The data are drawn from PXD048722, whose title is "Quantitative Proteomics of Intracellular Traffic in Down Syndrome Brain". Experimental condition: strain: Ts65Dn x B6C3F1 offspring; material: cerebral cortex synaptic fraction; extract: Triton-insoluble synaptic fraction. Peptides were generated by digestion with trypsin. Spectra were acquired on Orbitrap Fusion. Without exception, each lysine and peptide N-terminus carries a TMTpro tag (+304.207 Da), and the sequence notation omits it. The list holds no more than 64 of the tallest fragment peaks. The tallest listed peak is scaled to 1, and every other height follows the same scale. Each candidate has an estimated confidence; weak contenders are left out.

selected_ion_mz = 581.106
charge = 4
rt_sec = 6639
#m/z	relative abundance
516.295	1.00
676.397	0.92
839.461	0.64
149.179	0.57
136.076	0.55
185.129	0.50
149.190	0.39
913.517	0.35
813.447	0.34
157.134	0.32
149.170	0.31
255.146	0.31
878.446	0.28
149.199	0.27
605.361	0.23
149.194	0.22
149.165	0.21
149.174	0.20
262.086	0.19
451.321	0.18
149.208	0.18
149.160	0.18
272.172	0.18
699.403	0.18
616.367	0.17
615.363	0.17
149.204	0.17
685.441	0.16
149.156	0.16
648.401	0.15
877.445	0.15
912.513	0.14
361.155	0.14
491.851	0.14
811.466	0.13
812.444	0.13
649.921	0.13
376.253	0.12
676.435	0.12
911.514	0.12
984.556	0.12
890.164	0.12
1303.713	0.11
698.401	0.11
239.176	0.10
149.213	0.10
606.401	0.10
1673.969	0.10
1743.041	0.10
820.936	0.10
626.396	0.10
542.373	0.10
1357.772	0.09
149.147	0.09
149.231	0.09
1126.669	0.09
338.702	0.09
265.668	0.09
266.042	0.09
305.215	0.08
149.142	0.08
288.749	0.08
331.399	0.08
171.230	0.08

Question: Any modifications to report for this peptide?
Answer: Nope.

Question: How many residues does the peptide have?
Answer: Number of residues: 14.

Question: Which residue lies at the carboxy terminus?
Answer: Lysine, symbol K.

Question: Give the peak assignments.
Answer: 451.32 (y1), 491.85 (y3²⁺), 542.37 (y4²⁺), 606.40 (y5²⁺), 649.92 (y6²⁺), 685.44 (y7²⁺), 376.25 (b1), 605.36 (b4), 676.40 (b5), 839.46 (b6), 676.44 (y7-H2O²⁺), 648.40 (a5), 811.47 (a6), 136.08 (imm. Y), 305.22 (intact tag)

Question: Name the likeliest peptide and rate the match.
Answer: ATAGAYIASQTVKK
Assignment confidence: 99%

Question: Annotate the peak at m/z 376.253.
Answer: Peak at m/z 376.253, assigned b1: the first residue (A), charge 1+.